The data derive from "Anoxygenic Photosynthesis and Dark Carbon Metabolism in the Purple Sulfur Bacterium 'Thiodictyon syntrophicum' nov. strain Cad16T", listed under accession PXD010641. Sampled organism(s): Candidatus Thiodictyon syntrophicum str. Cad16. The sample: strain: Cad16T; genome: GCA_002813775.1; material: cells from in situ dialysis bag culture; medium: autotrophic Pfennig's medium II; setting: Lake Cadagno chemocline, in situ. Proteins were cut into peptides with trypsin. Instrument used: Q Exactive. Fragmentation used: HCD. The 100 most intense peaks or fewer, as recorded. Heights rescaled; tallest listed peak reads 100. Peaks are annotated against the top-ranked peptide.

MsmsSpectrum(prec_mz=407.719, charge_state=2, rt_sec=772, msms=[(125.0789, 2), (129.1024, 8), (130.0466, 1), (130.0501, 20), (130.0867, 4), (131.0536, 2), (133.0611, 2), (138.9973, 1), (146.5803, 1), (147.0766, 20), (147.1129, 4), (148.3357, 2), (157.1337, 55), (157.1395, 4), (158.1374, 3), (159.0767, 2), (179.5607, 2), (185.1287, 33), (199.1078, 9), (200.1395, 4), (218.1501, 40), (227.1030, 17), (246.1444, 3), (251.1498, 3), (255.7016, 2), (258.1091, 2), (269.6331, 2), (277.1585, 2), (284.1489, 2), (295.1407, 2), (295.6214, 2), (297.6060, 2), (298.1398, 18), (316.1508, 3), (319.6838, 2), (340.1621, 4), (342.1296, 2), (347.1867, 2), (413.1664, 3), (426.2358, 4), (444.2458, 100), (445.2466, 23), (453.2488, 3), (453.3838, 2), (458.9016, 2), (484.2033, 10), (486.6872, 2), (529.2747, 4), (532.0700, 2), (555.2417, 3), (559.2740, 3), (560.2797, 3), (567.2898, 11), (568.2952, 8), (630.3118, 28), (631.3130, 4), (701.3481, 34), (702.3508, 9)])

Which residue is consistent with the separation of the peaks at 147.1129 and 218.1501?
Observed difference: 71.0372. Matching residue: alanine (A). Residue mass: 71.0371.

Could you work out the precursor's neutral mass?
813.423 Da, found by subtracting 1.00728 from the m/z and multiplying the difference by 2.

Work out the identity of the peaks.
147.1129 y1 +K, 218.1501 y2 +A, 444.2458 y4 +PE, 559.2740 y5 +D, 630.3118 y6 +A, 701.3481 y7 +A, 185.1287 b2 +LA, 129.1024 y1-18, 130.0867 y1-17, 200.1395 y2-18, 426.2358 y4-18, 157.1337 a2, 199.1078 int. PE-28, 227.1030 int. PE, 258.1091 int. AAD, 298.1398 int. PEA, 342.1296 int. DPE, 413.1664 int. ADPE, 158.1374 a2 M+1, 445.2466 y4 M+1, 631.3130 y6 M+1, 702.3508 y7 M+1

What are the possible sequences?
{"LAADPEAK": "99%"}

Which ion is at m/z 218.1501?
m/z 218.1501 is assigned as y2, that is, the last 2 residues (AK), charge 1+.

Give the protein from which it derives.
Glucans biosynthesis protein G (THSYN_12895, A0A2K8U856), residues 418 to 425.

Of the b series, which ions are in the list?
b2.